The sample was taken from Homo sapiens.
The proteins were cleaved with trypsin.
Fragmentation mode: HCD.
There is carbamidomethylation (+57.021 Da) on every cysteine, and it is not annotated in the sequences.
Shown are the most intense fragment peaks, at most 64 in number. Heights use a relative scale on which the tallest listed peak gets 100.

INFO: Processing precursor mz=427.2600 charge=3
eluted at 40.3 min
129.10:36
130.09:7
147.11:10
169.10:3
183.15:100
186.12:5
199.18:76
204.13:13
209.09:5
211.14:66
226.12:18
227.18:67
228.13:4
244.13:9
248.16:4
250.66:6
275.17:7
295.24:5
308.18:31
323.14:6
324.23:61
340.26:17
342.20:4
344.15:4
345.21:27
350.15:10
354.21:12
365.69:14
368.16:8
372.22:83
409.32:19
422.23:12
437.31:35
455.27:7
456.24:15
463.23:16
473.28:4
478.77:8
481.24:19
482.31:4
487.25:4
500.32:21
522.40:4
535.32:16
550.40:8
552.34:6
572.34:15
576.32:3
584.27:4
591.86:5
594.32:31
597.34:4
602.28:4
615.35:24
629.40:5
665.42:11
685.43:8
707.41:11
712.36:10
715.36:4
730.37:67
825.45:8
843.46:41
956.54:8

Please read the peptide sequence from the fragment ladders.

A precursor at m/z 427.2600 with charge 3+ means a neutral mass of 1278.758 Da.

y series (read from the C-terminus; start 19.018, water plus a proton):
y1 147.11: +128.09 = K
y2 204.13: +57.02 = G
y3 275.17: +71.04 = A
y4 372.22: +97.05 = P
y5 500.32: +128.10 = K
y6 615.35: +115.03 = D
y7 730.37: +115.02 = tentatively D
y8 843.46: +113.09 = L/I
y9 956.54: +113.08 = L/I
The gap from the last y ion to the whole peptide (MH+) is 323.23, which corresponds to a gap, not read here

b ladder, read from the N-terminal end, beginning with a proton (1.007):
b2 211.14: +210.13 = possibly L/I + P
b3 324.23: +113.09 = L/I
b4 437.31: +113.08 = L/I
b5 550.40: +113.09 = L/I
b6 665.42: +115.02 = tentatively D

So far the sequence reads [210.13]LLL[115.02]DKPAGK, with masses in place of the unread parts. Mass does not tell L from I, so L stands for either.

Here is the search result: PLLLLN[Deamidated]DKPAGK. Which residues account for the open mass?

PL weighs 210.137, for the gap of 210.13.
N[Deamidated] weighs 115.027, for the gap of 115.02.
The whole peptide comes to 1278.755 Da, against 1278.758 measured.

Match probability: 99%
Peak annotations: y_1-H2O at 129.10 | y_1-NH3 at 130.09 | y_1 at 147.11 | internal PA at 169.10 | a_2 at 183.15 | y_2-H2O at 186.12 | internal LL-CO at 199.18 | y_2 at 204.13 | b_2 at 211.14 | internal PAG at 226.12 | internal LL at 227.18 | internal DK at 244.13 | y_5^2 at 250.66 | y_3 at 275.17 | y_6^2 at 308.18 | b_3 at 324.23 | internal LLL at 340.26 | internal LLN[Deamidated] at 342.20 | internal LN[Deamidated]D at 344.15 | y_4-H2O at 354.21 | y_7^2 at 365.69 | y_4 at 372.22 | a_4 at 409.32 | y_8^2 at 422.23 | b_4 at 437.31 | y_9^2 at 478.77 | y_5 at 500.32 | a_5 at 522.40 | y_10^2 at 535.32 | b_5 at 550.40 | y_11^2 at 591.86 | y_6-H2O at 597.34 | y_6 at 615.35 | b_6 at 665.42 | y_7-H2O at 712.36 | y_7 at 730.37 | y_8-H2O at 825.45 | y_8 at 843.46 | y_9 at 956.54